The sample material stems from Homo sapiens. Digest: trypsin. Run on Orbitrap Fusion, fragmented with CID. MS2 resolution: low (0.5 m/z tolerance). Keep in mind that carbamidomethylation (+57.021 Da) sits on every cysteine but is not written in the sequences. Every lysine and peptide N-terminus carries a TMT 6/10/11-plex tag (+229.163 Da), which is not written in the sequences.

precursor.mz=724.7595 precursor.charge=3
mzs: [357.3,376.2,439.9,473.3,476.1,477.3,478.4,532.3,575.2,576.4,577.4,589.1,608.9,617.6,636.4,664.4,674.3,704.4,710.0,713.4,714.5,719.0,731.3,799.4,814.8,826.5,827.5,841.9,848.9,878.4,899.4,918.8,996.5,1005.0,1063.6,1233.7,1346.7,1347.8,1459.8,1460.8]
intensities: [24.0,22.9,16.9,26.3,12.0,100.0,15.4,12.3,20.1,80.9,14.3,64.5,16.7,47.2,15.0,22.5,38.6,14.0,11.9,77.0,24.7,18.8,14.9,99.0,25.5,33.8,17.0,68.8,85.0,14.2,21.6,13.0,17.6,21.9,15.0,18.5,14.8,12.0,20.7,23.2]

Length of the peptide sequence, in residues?
Residues: 16.

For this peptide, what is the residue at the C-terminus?
K (lysine).

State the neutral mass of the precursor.
M = (m/z − 1.00728) × 3 = 2171.257 Da.

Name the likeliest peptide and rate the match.
DMVVGFANLGILHVTK
Match probability: 0.99

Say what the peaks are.
mz,ion
357.3,y4^2+
376.2,y1
439.9,b6^2+
476.1,b2
477.3,y2
478.4,y2 isotope
532.3,b8^2+
575.2,b3
576.4,y3
577.4,y3 isotope
589.1,b9^2+
617.6,b10^2+
674.3,b4 or b11^2+
713.4,y4
714.5,y4 isotope
719.0,precursor-H2O^3+
731.3,b5
799.4,y13^2+ or b13^2+
826.5,y5
827.5,y5 isotope
848.9,y14^2+ or b14^2+
878.4,b6
899.4,b15^2+
996.5,y7
1063.6,b8
1233.7,b10
1346.7,b11
1347.8,b11 isotope
1459.8,b12
1460.8,b12 isotope